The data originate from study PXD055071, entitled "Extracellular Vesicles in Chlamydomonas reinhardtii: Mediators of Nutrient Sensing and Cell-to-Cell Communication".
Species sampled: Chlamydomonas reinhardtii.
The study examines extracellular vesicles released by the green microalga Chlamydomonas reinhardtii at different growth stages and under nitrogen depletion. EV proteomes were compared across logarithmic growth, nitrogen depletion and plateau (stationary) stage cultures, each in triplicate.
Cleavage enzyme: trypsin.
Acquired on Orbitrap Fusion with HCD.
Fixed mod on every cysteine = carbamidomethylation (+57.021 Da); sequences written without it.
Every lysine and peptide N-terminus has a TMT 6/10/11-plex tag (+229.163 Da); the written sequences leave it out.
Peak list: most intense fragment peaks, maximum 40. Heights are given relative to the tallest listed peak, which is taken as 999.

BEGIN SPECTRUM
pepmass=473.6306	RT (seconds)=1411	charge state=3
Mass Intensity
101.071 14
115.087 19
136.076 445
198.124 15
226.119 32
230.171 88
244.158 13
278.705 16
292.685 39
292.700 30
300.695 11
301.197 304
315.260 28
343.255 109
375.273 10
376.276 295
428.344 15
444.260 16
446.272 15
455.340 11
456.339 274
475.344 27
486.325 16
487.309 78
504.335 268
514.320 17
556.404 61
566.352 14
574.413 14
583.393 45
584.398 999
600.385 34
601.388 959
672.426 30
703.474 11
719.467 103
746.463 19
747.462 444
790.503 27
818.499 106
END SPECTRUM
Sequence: LLQYAPQK
Probability correct: 99%
Elemental formula: C61[13C]8H113N13[15N]2O16; Calculated monoisotopic mass: 1417.8699 Da; Error: +0.1 ppm; Explained intensity: 94%; Observed mass: 1417.870 Da; Order not fixed by the main ion series: none
Labelled peaks: 584.398 b3, 601.388 y3, 136.076 Y immonium, 747.462 b4, 301.197 y3²⁺, 376.276 y1, 456.339 b2, 504.335 y2, 343.255 b1, 818.499 b5, 719.467 a4, 230.171 cleaved tag, 487.309 y2-NH3, 556.404 a3, 292.685 y3-NH3²⁺, 226.119 internal-PQ, 672.426 y4, 315.260 a1, 790.503 a5, 486.325 y2-H2O, 198.124 internal-PQ-CO, 428.344 a2, 101.071 Q immonium, 244.158 y2-NH3²⁺